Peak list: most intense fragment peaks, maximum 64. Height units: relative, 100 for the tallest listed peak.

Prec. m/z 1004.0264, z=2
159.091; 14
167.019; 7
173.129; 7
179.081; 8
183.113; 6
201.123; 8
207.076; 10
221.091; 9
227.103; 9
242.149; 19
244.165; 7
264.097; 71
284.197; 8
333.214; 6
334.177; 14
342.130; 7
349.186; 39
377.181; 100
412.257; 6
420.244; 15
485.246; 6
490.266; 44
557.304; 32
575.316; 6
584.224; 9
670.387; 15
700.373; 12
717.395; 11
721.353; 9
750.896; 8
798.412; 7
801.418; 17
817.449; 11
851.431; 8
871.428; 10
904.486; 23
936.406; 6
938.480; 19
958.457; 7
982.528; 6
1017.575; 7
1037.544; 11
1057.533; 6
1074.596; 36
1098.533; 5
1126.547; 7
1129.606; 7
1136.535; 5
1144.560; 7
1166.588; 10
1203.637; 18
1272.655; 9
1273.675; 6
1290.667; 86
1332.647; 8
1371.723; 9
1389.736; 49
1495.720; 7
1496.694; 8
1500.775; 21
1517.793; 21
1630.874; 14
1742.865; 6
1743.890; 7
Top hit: (carb)-YGLLQVSEGLSFLHSSVK (85%)
Calculated monoisotopic mass: 2006.0473 Da
Precursor error: -4.5 ppm
Bond coverage: 15 of 17
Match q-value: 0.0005
Measured neutral mass: 2006.038 Da
Marked peaks: 173.13 [internal LS-28], 179.08 [a1], 183.11 [internal LS-18], 201.12 [internal LS], 207.08 [b1], 242.15 [internal LQ], 264.10 [b2], 284.20 [internal GLL], 333.21 [y3], 349.19 [a3], 377.18 [b3], 412.26 [internal GLLQ], 420.24 [y4], 485.25 [internal SFLH], 490.27 [b4], 557.30 [y5], 670.39 [y6], 700.37 [b6-17], 717.40 [b6], 750.90 [y14-17^2+], 817.45 [y7], 904.49 [y8], 1017.58 [y9], 1074.60 [y10], 1203.64 [y11], 1272.66 [y12-18], 1290.67 [y12], 1371.72 [y13-18], 1389.74 [y13], 1500.78 [y14-17], 1517.79 [y14], 1630.87 [y15]

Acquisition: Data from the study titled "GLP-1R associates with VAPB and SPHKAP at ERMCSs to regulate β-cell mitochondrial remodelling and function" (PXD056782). Taxonomy: Rattus norvegicus. Experimental condition: material: beta cell line (insulinoma cells); extract: anti-FLAG co-immunoprecipitate, on-bead tryptic digest. Proteolytic enzyme: trypsin. Acquisition details: instrument Q Exactive, fragmentation HCD.